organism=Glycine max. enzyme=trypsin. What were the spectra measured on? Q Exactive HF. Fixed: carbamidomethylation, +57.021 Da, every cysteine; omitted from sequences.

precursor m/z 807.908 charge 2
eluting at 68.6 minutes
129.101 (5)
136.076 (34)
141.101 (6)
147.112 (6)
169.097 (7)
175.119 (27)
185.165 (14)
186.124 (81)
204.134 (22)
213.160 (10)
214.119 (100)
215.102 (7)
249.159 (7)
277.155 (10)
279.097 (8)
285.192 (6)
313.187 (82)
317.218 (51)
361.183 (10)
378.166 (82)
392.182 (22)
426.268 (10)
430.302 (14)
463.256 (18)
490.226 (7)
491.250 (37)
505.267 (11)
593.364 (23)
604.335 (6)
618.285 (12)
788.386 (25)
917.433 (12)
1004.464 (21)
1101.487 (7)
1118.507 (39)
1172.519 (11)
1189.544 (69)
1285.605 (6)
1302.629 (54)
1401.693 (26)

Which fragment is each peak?
175.119 (y1+), 185.165 (int(VI-CO)), 186.124 (a2+), 213.160 (int(VI)), 214.119 (b2+), 285.192 (a3+), 313.187 (b3+), 361.183 (y3+), 426.268 (b4+), 490.226 (y4+), 618.285 (y5+), 788.386 (y7+), 917.433 (y8+), 1004.464 (y9+), 1101.487 (y10-NH3+), 1118.507 (y10+), 1172.519 (y11-NH3+), 1189.544 (y11+), 1285.605 (y12-NH3+), 1302.629 (y12+), 1401.693 (y13+)

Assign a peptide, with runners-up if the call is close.
NVVIANSEGIQEADR
Estimated probability: 99%